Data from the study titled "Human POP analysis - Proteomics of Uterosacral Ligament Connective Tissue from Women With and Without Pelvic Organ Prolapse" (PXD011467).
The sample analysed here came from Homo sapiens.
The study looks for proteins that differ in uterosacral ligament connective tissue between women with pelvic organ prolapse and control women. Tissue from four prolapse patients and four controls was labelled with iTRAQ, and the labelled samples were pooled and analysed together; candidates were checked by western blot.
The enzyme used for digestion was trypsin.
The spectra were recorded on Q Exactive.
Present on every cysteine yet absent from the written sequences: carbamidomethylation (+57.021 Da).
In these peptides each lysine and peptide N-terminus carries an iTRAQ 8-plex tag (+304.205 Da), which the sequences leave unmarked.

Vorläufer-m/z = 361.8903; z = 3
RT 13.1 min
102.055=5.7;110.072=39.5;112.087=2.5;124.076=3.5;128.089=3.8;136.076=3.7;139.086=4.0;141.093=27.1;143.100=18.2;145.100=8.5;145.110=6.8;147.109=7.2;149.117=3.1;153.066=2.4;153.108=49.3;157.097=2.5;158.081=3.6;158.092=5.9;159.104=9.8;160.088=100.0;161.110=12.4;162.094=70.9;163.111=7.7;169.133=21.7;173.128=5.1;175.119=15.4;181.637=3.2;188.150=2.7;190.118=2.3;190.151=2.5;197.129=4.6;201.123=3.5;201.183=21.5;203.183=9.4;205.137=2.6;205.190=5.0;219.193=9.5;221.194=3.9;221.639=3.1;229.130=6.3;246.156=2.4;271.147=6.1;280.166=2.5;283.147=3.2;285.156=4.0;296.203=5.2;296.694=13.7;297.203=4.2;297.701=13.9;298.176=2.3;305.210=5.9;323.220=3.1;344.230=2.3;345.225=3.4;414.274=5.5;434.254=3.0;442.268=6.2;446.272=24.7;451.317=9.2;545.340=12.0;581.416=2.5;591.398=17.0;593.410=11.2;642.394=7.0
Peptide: HPVTVAR (very high)
Chemical formula: C41[13C]7H82N15[15N]O12; Theoretical neutral mass: 1082.6503 Da; Mass error: -1.2 ppm; Matched intensity: 20%; Bond coverage: 6 of 6; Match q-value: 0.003; From protein: Versican core protein (VCAN, P13611); Observed mass: 1082.649 Da
What each peak is:
102.055=5.7 (?);110.072=39.5 (immonium H);112.087=2.5 (immonium R-NH3);124.076=3.5 (?);128.089=3.8 (?);136.076=3.7 (?);139.086=4.0 (?);141.093=27.1 (?);143.100=18.2 (?);145.100=8.5 (?);145.110=6.8 (?);147.109=7.2 (?);149.117=3.1 (?);153.066=2.4 (?);153.108=49.3 (?);157.097=2.5 (?);158.081=3.6 (?);158.092=5.9 (y1-NH3);159.104=9.8 (?);160.088=100.0 (?);161.110=12.4 (?);162.094=70.9 (?);163.111=7.7 (?);169.133=21.7 (?);173.128=5.1 (?);175.119=15.4 (y1);181.637=3.2 (?);188.150=2.7 (?);190.118=2.3 (?);190.151=2.5 (?);197.129=4.6 (?);201.123=3.5 (?);201.183=21.5 (?);203.183=9.4 (?);205.137=2.6 (?);205.190=5.0 (?);219.193=9.5 (?);221.194=3.9 (?);221.639=3.1 (b1++);229.130=6.3 (y2-NH3);246.156=2.4 (y2);271.147=6.1 (?);280.166=2.5 (?);283.147=3.2 (?);285.156=4.0 (?);296.203=5.2 (?);296.694=13.7 (?);297.203=4.2 (?);297.701=13.9 (?);298.176=2.3 (?);305.210=5.9 (tag ion);323.220=3.1 (?);344.230=2.3 (?);345.225=3.4 (y3);414.274=5.5 (a1);434.254=3.0 (?);442.268=6.2 (b1);446.272=24.7 (y4);451.317=9.2 (?);545.340=12.0 (y5);581.416=2.5 (?);591.398=17.0 (?);593.410=11.2 (?);642.394=7.0 (y6)